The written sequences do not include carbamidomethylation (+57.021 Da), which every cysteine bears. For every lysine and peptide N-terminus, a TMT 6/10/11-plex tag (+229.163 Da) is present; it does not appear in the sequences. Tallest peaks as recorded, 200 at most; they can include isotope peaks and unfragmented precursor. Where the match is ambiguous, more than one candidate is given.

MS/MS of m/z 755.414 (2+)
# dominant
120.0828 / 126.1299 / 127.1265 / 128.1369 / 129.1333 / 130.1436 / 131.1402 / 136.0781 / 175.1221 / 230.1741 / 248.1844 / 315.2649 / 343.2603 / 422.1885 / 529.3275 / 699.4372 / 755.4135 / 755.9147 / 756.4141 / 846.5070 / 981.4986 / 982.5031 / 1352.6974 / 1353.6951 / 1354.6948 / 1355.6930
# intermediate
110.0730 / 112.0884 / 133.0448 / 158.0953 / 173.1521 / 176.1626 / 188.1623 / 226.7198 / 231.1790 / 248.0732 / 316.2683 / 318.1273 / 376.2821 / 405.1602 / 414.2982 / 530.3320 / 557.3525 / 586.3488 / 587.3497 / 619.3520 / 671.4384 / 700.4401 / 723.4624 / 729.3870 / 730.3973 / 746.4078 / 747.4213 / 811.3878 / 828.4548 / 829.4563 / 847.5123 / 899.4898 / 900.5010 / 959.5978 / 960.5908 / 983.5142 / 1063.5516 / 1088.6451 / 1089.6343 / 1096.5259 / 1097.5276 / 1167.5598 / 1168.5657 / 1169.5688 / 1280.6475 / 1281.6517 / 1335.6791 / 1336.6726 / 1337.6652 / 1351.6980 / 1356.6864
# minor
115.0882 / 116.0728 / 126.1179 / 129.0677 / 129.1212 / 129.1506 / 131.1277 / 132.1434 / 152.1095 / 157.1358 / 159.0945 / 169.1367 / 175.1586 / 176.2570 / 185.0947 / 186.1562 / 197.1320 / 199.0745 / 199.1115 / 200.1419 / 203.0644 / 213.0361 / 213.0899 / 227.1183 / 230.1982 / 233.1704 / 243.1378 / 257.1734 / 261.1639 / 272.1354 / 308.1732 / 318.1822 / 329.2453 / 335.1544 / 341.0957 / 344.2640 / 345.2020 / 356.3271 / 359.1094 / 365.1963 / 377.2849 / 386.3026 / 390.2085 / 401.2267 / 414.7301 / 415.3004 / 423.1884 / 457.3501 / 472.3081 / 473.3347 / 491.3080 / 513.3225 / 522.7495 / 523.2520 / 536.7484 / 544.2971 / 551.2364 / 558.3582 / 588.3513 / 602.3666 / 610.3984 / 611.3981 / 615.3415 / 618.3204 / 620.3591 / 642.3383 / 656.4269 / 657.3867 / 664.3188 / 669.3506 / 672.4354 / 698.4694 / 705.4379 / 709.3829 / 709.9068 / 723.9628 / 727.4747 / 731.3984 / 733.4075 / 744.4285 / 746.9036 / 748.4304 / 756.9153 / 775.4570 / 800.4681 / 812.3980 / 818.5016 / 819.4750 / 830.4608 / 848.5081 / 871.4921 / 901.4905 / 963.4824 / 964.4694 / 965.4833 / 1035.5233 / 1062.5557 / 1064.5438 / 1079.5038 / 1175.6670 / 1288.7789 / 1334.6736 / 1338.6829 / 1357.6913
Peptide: LADGLFLESCR, 0.99
Modified residues: only the fixed ones; Theoretical neutral mass: 1508.7860 Da; Share of listed intensity explained: 72%; Bonds covered: 10 of 10; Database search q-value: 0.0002; Order not shown by the fragments: none
Fragment assignments: 175.1221 (y1+) | 335.1544 (y2+) | 422.1885 (y3+) | 551.2364 (y4+) | 664.3188 (y5+) | 811.3878 (y6+) | 981.4986 (y8+) | 1096.5259 (y9+) | 1167.5598 (y10+) | 343.2603 (b1+) | 414.2982 (b2+) | 529.3275 (b3+) | 586.3488 (b4+) | 699.4372 (b5+) | 846.5070 (b6+) | 959.5978 (b7+) | 1088.6451 (b8+) | 1175.6670 (b9+) | 158.0953 (y1-NH3+) | 318.1273 (y2-NH3+) | 405.1602 (y3-NH3+) | 963.4824 (y8-H2O+) | 964.4694 (y8-NH3+) | 1079.5038 (y9-NH3+) | 315.2649 (a1+) | 386.3026 (a2+) | 558.3582 (a4+) | 671.4384 (a5+) | 818.5016 (a6+) | 746.4078 (prec-H2O++) | 755.4135 (prec++) | 233.1704 (internal-LF-CO) | 243.1378 (internal-LE) | 248.0732 (internal-SC) | 261.1639 (internal-LF) | 318.1822 (internal-GLF) | 390.2085 (internal-FLE) | 112.0884 (immonium R-NH3) | 120.0828 (immonium F) | 133.0448 (immonium C(cam)) | 230.1741 (cleaved tag) | 126.1179 (reporter) | 126.1299 (reporter) | 127.1265 (reporter) | 128.1369 (reporter) | 129.1333 (reporter) | 130.1436 (reporter) | 131.1402 (reporter) | 132.1434 (reporter isotope) | 231.1790 (cleaved tag isotope) | 316.2683 (a1+ isotope) | 344.2640 (b1+ isotope) | 415.3004 (b2+ isotope) | 423.1884 (y3+ isotope) | 530.3320 (b3+ isotope) | 587.3497 (b4+ isotope) | 588.3513 (b4+ 2nd isotope) | 672.4354 (a5+ isotope) | 700.4401 (b5+ isotope) | 746.9036 (prec-H2O++ isotope) | 755.9147 (prec++ isotope) | 756.4141 (prec++ 2nd isotope) | 756.9153 (prec++ 3rd isotope) | 812.3980 (y6+ isotope) | 847.5123 (b6+ isotope) | 848.5081 (b6+ 2nd isotope) | 960.5908 (b7+ isotope) | 982.5031 (y8+ isotope) | 983.5142 (y8+ 2nd isotope) | 1089.6343 (b8+ isotope) | 1097.5276 (y9+ isotope) | 1168.5657 (y10+ isotope) | 1169.5688 (y10+ 2nd isotope)

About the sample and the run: The sample was taken from Arabidopsis thaliana. Conditions of this sample: material: whole seedlings. Protease for the digest: trypsin. Mass spectrometer: Q Exactive. Fragmentation method: HCD.